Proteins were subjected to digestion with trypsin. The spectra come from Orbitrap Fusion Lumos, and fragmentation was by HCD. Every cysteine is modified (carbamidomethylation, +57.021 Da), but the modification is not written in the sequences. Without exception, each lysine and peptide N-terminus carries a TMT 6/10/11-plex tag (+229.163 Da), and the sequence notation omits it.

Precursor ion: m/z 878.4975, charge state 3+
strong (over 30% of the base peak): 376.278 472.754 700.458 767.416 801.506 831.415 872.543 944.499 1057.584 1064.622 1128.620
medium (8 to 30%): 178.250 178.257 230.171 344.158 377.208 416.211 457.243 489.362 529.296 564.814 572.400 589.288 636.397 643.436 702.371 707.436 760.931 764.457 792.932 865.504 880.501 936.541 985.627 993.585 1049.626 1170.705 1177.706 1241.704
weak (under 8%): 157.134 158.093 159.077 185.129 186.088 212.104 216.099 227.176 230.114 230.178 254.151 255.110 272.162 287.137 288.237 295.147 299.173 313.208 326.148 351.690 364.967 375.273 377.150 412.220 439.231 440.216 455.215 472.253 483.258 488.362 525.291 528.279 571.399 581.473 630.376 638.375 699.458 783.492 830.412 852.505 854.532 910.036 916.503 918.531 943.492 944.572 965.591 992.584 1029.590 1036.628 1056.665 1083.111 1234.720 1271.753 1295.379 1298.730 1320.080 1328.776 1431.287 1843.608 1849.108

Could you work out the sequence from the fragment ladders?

The 3+ precursor ion, m/z 878.4975, has neutral mass 2632.471 Da.

Stepping through the y ions from the C-terminus, beginning from water plus a proton (19.018):
y1 376.278: +357.260 = K(+229.16)
y2 489.362: +113.084 = L/I
y3 636.397: +147.035 = M(+15.99)
y4 707.436: +71.039 = A
y5 764.457: +57.021 = G
y6 865.504: +101.047 = T
y7 936.541: +71.037 = A
y8 1049.626: +113.085 = L/I
Last y -> MH+ (whole peptide): 1583.85 = an open gap

From the N-terminus, the b series, with one proton (1.007) as its origin:
b1 377.208: +376.201 = M(+15.99) with the terminal +229.16
b3 589.288: +212.080 = tentatively D + P, order unknown
b4 702.371: +113.083 = L/I
b5 831.415: +129.044 = E
b6 944.499: +113.084 = L/I
b7 1057.584: +113.085 = L/I
b8 1128.620: +71.036 = A
b9 1241.704: +113.084 = L/I
b10 1298.730: +57.026 = G

The complement of y 1049.626 lies 286.13 from b 1298.730: an open gap

These singly charged ions give only part of the sequence: M[Oxidation][212.080]LELLALG[286.13]LATGAM[Oxidation]LK. Any L could be I.

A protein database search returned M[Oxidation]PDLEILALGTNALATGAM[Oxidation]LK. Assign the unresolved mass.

PD accounts for the 212.080 gap (calc. 212.080).
TNA accounts for the 286.13 gap (calc. 286.128).
The peptide's calculated mass is 2632.459 Da.

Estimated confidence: secure
Peaks accounted for:
mz,ion
376.278,y1
489.362,y2
636.397,y3
707.436,y4
764.457,y5
865.504,y6
936.541,y7
1049.626,y8
377.208,b1
589.288,b3
702.371,b4
831.415,b5
944.499,b6
1057.584,b7
1128.620,b8
1241.704,b9
1298.730,b10
572.400,y3-CH4SO
643.436,y4-CH4SO
700.458,y5-CH4SO
801.506,y6-CH4SO
872.543,y7-CH4SO
918.531,y7-H2O
985.627,y8-CH4SO
1056.665,y9-CH4SO
1170.705,y10-CH4SO
1271.753,y11-CH4SO
1328.776,y12-CH4SO
525.291,b3-CH4SO
638.375,b4-CH4SO
767.416,b5-CH4SO
880.501,b6-CH4SO
993.585,b7-CH4SO
1064.622,b8-CH4SO
1177.706,b9-CH4SO
1234.720,b10-CH4SO
916.503,a6
1029.590,a7
157.134,LA-CO internal
158.093,NA-CO internal
159.077,GT internal
185.129,LA internal
186.088,NA internal
212.104,ATG-H2O internal
216.099,TN internal
227.176,IL internal
230.114,ATG internal
254.151,LGT-H2O internal
272.162,LGT internal
287.137,TNA internal
299.173,NAL internal
344.158,GTNA internal
377.150,TGAM[Oxidation] internal
455.215,PDLE internal
230.171,tag ion